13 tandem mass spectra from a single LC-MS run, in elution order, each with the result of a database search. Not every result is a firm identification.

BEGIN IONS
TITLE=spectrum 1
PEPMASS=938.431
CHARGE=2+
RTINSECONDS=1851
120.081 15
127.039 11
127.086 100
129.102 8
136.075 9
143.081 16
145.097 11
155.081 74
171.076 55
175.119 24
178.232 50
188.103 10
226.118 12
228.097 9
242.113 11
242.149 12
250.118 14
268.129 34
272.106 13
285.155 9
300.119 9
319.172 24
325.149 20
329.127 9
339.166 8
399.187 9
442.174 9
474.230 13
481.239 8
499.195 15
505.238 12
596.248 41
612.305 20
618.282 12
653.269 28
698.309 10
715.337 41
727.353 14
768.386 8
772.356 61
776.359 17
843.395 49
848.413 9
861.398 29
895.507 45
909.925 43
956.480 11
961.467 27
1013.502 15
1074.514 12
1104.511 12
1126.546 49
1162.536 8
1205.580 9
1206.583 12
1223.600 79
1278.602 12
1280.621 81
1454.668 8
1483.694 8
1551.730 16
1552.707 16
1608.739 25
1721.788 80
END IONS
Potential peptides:
  GPRGETGDDGRDGVGSEGR as its M+2 isotope, probability 0.45
  none of these, probability 0.55
Peak identities:
mz,ion
175.119,y1
505.238,y5
776.359,y8
1104.511,y11
155.081,b2
127.086,a2

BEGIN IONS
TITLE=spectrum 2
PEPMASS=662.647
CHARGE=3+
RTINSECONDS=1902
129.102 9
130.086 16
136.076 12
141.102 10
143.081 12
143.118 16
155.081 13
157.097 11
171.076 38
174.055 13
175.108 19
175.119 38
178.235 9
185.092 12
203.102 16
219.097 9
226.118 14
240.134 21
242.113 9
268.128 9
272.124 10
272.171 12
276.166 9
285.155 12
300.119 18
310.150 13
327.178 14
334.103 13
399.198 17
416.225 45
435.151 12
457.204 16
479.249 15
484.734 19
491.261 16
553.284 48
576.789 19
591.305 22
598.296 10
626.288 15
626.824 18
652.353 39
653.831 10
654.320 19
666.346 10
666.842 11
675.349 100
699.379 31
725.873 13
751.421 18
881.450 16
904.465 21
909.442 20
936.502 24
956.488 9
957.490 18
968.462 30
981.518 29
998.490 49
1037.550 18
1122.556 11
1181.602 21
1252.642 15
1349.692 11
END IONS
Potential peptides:
  TTDW(diox)TPAGSTGQVVHGSPR, probability 0.90
Peak identities:
mz,ion
175.119,y1
272.171,y2
416.225,y4
553.284,y5
652.353,y6
751.421,y7
936.502,y9
1037.550,y10
1181.602,y12
591.305,y12^2
1252.642,y13
626.824,y13^2
1349.692,y14
675.349,y14^2
725.873,y15^2
203.102,b2
399.198,y4-NH3
666.346,y14-H2O^2
666.842,y14-NH3^2
185.092,b2-H2O
300.119,b3-H2O
175.108,a2
226.118,internal-PAG
242.113,internal-GSP
285.155,internal-GQV
334.103,internal-DW(diox)
435.151,internal-TDW(diox)

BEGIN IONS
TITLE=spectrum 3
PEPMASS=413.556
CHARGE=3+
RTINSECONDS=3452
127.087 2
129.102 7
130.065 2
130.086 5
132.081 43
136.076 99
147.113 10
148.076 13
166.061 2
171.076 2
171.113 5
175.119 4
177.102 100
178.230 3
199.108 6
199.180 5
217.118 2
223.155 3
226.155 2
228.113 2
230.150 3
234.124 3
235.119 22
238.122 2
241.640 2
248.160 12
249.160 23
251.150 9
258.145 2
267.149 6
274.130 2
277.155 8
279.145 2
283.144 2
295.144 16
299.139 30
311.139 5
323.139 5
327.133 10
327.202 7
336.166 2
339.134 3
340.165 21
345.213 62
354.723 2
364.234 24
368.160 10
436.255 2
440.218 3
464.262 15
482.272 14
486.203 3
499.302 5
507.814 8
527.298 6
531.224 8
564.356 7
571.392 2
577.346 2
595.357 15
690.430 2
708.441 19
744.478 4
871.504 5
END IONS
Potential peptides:
  (cam)-FYYLIHPTK, probability 0.70
  none of these, probability 0.30
Peak identities:
mz,ion
147.113,y1
248.160,y2
345.213,y3
482.272,y4
241.640,y4^2
595.357,y5
708.441,y6
354.723,y6^2
871.504,y7
436.255,y7^2
368.160,b2
531.224,b3
129.102,y1-H2O
130.086,y1-NH3
230.150,y2-H2O
327.202,y3-H2O
464.262,y4-H2O
577.346,y5-H2O
690.430,y6-H2O
177.102,a1
340.165,a2
171.113,internal-PT-CO
199.108,internal-PT
223.155,internal-IH-CO
235.119,internal-HP
249.160,internal-YL-CO
251.150,internal-IH
277.155,internal-YL
299.139,internal-YY-CO
327.133,internal-YY
336.166,internal-HPT
364.234,internal-LIH
440.218,internal-YYL
527.298,internal-YLIH
136.076,imm. Y

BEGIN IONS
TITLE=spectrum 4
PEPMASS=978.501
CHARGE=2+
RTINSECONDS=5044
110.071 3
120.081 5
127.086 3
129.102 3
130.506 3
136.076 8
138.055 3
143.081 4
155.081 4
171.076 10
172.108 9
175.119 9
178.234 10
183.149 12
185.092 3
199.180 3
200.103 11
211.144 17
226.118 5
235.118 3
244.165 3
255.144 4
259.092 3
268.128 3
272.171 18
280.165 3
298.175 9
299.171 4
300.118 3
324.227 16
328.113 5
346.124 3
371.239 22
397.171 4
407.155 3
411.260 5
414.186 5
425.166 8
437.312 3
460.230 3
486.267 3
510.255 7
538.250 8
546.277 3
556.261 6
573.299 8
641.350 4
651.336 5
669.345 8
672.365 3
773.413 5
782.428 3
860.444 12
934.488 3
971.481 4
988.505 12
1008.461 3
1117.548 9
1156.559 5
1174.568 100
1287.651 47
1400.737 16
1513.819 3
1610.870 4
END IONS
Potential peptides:
  EESPLLIGQ(deam)QSTVSDVPR, probability 0.99
Peak identities:
mz,ion
175.119,y1
272.171,y2
371.239,y3
486.267,y4
573.299,y5
672.365,y6
773.413,y7
860.444,y8
988.505,y9
1117.548,y10
1174.568,y11
1287.651,y12
1400.737,y13
1513.819,y14
1610.870,y15
259.092,b2
346.124,b3
556.261,b5
669.345,b6
782.428,b7
255.144,y2-NH3
971.481,y9-NH3
1156.559,y11-H2O
328.113,b3-H2O
425.166,b4-H2O
538.250,b5-H2O
651.336,b6-H2O
641.350,a6
183.149,internal-PL-CO
185.092,internal-SP
211.144,internal-PL
280.165,internal-SPL-H2O
298.175,internal-SPL
324.227,internal-PLL
411.260,internal-SPLL
437.312,internal-PLLI

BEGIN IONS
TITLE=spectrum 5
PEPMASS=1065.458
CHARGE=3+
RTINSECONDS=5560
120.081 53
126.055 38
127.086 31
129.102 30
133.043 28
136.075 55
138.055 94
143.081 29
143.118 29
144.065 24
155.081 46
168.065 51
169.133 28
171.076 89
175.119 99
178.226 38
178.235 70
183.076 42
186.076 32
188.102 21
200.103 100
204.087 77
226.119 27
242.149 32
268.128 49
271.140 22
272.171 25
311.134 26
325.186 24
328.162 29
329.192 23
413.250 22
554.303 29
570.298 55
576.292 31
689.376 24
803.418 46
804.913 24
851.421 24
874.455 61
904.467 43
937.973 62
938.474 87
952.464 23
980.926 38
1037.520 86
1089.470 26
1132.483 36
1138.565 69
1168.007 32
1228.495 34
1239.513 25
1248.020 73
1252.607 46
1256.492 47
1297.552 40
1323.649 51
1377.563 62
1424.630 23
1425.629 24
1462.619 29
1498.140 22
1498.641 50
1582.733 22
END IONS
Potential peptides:
  AQAGLC(cam)VC(cam)ASSEPVC(cam)GSDANTYANLC(cam)QLR and a sodium ion in place of a proton (+21.982 Da), position not fixed by the fragments, probability 0.90
Peak identities:
mz,ion
175.119,y1
576.292,y4
689.376,y5
803.418,y6
874.455,y7
1037.520,y8
1138.565,y9
1252.607,y10
1323.649,y11
1582.733,y14
1132.483,y20^2
1168.007,y21^2
1248.020,y22^2
1297.552,y23^2
1377.563,y24^2
1462.619,y26^2
1498.140,y27^2
200.103,b2
271.140,b3
328.162,b4
1256.492,b12
1239.513,y22-NH3^2
183.076,b2-NH3
311.134,b4-NH3
242.149,internal-QL
133.043,imm. C(cam)
136.075,imm. Y
1498.641,y27^2 iso1

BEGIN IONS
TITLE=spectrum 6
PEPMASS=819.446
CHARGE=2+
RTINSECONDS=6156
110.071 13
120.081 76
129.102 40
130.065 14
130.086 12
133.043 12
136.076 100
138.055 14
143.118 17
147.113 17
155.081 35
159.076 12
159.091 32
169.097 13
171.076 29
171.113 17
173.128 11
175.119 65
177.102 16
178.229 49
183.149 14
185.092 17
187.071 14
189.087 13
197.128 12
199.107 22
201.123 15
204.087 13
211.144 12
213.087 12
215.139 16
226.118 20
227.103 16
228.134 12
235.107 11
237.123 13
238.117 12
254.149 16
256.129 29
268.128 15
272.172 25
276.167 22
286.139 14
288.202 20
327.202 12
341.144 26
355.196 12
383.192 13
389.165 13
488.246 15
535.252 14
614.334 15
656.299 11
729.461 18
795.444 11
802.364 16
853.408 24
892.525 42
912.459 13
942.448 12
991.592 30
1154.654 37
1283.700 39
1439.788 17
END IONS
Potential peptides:
  TPGVEYVYTIQVLR, probability 0.99
Peak identities:
mz,ion
175.119,y1
288.202,y2
729.461,y6
892.525,y7
991.592,y8
1154.654,y9
1283.700,y10
1439.788,y12
199.107,b2
256.129,b3
355.196,b4
238.117,b3-H2O
171.113,a2
228.134,a3
327.202,a4
254.149,internal-PGV
268.128,internal-GVE-H2O
286.139,internal-GVE
383.192,internal-PGVE
136.076,imm. Y

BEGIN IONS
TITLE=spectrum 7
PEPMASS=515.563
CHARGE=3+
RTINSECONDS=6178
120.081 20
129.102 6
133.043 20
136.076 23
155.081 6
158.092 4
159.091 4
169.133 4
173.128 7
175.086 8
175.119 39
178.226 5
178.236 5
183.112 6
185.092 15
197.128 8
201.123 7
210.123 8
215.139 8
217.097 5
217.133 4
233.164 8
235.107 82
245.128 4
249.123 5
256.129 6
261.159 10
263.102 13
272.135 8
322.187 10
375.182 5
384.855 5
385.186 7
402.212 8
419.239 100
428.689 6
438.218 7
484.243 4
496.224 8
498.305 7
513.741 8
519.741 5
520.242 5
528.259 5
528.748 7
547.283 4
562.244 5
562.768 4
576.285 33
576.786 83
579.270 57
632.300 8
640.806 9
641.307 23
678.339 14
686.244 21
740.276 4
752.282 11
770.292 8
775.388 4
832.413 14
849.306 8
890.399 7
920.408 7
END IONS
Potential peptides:
  DFEPSLGPVC(cam)PFR plus an aluminium ion in place of three protons (+23.958 Da), site not determined, probability 0.90
Peak identities:
mz,ion
175.119,y1
322.187,y2
419.239,y3
210.123,y3^2
579.270,y4
678.339,y5
775.388,y6
832.413,y7
263.102,b2
770.292,b7
158.092,y1-NH3
402.212,y3-NH3
562.244,y4-NH3
752.282,b7-H2O
235.107,a2
155.081,internal-GP
169.133,internal-PV-CO
173.128,internal-SL-CO
183.112,internal-SL-H2O
185.092,internal-PS
197.128,internal-PV
201.123,internal-SL
217.133,internal-PF-CO
245.128,internal-PF
120.081,imm. F
133.043,imm. C(cam)

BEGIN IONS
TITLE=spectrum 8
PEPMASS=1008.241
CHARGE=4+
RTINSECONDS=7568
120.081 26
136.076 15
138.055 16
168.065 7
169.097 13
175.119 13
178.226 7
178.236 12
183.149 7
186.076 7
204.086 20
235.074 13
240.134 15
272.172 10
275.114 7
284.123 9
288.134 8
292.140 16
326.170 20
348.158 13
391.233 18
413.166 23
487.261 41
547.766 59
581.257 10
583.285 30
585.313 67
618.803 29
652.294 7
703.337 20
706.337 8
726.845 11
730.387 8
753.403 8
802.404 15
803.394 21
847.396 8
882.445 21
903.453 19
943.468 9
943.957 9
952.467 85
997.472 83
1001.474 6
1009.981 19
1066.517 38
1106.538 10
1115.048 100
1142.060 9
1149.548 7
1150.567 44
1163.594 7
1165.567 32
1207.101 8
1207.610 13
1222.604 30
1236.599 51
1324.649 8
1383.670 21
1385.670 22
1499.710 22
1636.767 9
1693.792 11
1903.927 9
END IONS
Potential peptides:
  H(cam)PPPVPAEDPAAFSM(ox)LAPLDPLGHNYGVYTVTDQSPR, probability 0.50
  (cam)-HPPPVPAEDPAAFSM(ox)LAPLDPLGHNYGVYTVTDQSPR, probability 0.20
  none of these, probability 0.30
Peak identities (top candidate):
mz,ion
175.119,y1
272.172,y2
487.261,y4
703.337,y6
802.404,y7
903.453,y8
1066.517,y9
1222.604,y11
1385.670,y12
1499.710,y13
1636.767,y14
1693.792,y15
847.396,y15^2
1903.927,y17
952.467,y17^2
1009.981,y18^2
1115.048,y20^2
1150.567,y21^2
1207.101,y22^2
292.140,b2
585.313,b5
753.403,b7
882.445,b8
997.472,b9
547.766,b10^2
1165.567,b11
583.285,b11^2
1236.599,b12
618.803,b12^2
1383.670,b13
943.468,y17-H2O^2
943.957,y17-NH3^2
1001.474,y18-NH3^2
1106.538,y20-NH3^2
1142.060,y21-NH3^2
726.845,b14-H2O^2
169.097,internal-PA
235.074,internal-SM(ox)
240.134,internal-PAA
284.123,internal-DPA
326.170,internal-PLD
348.158,internal-SM(ox)L
391.233,internal-PPPV
413.166,internal-PAED
581.257,internal-PAEDPA
120.081,imm. F
136.076,imm. Y
1207.610,y22^2 iso1

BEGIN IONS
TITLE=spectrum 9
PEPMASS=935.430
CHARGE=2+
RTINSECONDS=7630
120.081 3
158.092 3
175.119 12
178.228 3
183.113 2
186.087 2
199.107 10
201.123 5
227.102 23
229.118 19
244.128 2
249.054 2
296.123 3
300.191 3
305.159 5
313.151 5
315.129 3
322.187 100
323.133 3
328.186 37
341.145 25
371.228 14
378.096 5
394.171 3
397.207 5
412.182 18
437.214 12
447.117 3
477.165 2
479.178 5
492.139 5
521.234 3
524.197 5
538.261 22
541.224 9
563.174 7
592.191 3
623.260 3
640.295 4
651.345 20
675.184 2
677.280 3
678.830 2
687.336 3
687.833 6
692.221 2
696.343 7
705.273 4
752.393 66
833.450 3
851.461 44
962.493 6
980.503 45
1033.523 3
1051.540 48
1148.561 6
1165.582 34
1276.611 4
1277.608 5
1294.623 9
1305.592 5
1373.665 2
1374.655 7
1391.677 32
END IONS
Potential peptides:
  IDVC(triox)PENAEVTLTDFR, probability 0.90
Peak identities:
mz,ion
175.119,y1
322.187,y2
437.214,y3
538.261,y4
651.345,y5
752.393,y6
851.461,y7
980.503,y8
1051.540,y9
1165.582,y10
1294.623,y11
1391.677,y12
696.343,y12^2
229.118,b2
328.186,b3
479.178,b4
705.273,b6
158.092,y1-NH3
305.159,y2-NH3
521.234,y4-NH3
833.450,y7-H2O
962.493,y8-H2O
1033.523,y9-H2O
1148.561,y10-NH3
1276.611,y11-H2O
1277.608,y11-NH3
1373.665,y12-H2O
1374.655,y12-NH3
687.336,y12-H2O^2
687.833,y12-NH3^2
201.123,a2
300.191,a3
677.280,a6
186.087,internal-NA
199.107,internal-PE-CO
227.102,internal-PE
249.054,internal-C(triox)P
315.129,internal-ENA
323.133,internal-PEN-H2O
341.145,internal-PEN
378.096,internal-C(triox)PE
412.182,internal-PENA
477.165,internal-VC(triox)PE
492.139,internal-C(triox)PEN
541.224,internal-PENAE
640.295,internal-PENAEV
120.081,imm. F

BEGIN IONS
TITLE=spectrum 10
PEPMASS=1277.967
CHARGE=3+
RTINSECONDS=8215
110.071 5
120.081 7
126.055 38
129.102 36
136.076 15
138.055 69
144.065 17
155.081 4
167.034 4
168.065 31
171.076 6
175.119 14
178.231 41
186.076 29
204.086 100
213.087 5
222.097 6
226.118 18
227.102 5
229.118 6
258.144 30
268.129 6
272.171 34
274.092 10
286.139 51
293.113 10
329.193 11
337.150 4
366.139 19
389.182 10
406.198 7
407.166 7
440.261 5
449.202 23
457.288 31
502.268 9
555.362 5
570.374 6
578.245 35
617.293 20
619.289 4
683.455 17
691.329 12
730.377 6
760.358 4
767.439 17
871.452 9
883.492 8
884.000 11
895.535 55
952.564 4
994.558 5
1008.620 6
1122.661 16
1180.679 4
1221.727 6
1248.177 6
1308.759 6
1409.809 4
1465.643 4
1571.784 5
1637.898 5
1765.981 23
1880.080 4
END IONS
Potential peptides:
  (cam)-VEYELSEEGDEPQYLDLPSTATSVNIPDLLPGRK, probability 0.40
  none of these, probability 0.60
Peak identities:
mz,ion
457.288,y4
570.374,y5
683.455,y6
895.535,y8
1008.620,y9
1122.661,y10
1221.727,y11
1308.759,y12
1409.809,y13
1765.981,y17
883.492,y17^2
1248.177,y23^2
286.139,b2
449.202,b3
578.245,b4
691.329,b5
440.261,y4-NH3
268.129,b2-H2O
129.102,a1
258.144,a2
389.182,internal-PQY
406.198,internal-YEL
502.268,internal-PQYL
617.293,internal-PQYLD
730.377,internal-PQYLDL
136.076,imm. Y
884.000,y17^2 iso1

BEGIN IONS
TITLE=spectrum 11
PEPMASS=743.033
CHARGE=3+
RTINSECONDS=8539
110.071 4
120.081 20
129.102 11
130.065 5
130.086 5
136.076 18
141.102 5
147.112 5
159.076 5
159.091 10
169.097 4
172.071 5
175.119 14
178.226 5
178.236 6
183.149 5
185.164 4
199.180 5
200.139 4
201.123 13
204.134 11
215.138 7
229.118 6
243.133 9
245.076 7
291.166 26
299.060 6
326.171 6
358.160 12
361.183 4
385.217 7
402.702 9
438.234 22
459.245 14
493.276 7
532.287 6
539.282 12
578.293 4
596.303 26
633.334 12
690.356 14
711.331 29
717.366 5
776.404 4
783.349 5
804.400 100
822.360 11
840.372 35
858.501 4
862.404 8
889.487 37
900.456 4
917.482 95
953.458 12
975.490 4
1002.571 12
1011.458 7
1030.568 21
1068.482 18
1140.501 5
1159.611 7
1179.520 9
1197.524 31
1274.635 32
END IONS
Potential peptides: none found

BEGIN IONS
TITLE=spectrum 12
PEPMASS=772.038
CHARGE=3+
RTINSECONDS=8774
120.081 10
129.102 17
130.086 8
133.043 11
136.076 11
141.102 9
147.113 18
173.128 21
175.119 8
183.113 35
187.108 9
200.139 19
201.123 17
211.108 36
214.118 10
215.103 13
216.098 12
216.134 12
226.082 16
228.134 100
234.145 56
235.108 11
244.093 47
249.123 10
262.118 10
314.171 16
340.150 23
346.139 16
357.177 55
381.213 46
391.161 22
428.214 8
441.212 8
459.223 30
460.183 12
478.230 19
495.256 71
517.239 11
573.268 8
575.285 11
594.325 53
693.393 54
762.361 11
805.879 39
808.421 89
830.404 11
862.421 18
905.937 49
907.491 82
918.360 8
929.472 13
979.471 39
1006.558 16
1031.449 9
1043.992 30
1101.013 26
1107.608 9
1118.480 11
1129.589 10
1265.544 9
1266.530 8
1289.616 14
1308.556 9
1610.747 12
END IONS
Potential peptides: not identified

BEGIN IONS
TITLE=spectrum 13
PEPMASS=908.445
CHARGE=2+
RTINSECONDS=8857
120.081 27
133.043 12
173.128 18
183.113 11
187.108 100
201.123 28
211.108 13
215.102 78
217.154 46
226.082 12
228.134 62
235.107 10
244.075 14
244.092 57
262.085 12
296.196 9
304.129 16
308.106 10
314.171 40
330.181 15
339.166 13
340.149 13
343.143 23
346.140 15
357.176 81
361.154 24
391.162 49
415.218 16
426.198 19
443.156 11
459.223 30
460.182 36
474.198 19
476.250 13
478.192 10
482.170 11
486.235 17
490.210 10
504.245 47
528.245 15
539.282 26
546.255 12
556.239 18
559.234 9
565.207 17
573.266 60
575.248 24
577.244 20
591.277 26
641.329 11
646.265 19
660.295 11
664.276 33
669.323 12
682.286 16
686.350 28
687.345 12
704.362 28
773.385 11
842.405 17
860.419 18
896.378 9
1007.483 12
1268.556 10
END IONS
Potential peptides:
  INEFSISSFC(cam)TVVDVV, probability 0.90
Peak identities:
mz,ion
217.154,y2
228.134,b2
357.176,b3
504.245,b4
591.277,b5
704.362,b6
314.171,y3-H2O
211.108,b2-NH3
339.166,b3-H2O
340.149,b3-NH3
486.235,b4-H2O
573.266,b5-H2O
686.350,b6-H2O
773.385,b7-H2O
860.419,b8-H2O
1007.483,b9-H2O
1268.556,b11-H2O
476.250,a4
343.143,internal-C(cam)TV-H2O
361.154,internal-C(cam)TV
391.162,internal-NEF
415.218,internal-TVVD
478.192,internal-NEFS
482.170,internal-SSFC(cam)
120.081,imm. F
133.043,imm. C(cam)

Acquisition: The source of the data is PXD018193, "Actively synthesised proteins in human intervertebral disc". Species sampled: Homo sapiens. Experimental condition: material: annulus fibrosus; treatment: ex vivo explant culture with heavy arginine and lysine in hypoxia (1% oxygen); time: 7 days; medium: arginine- and lysine-free alpha-MEM with 10% dialysed FBS, Arg6 and Lys4. Proteins were cut into peptides with trypsin. Spectra were acquired by HCD fragmentation; the instrument was Orbitrap Fusion Lumos.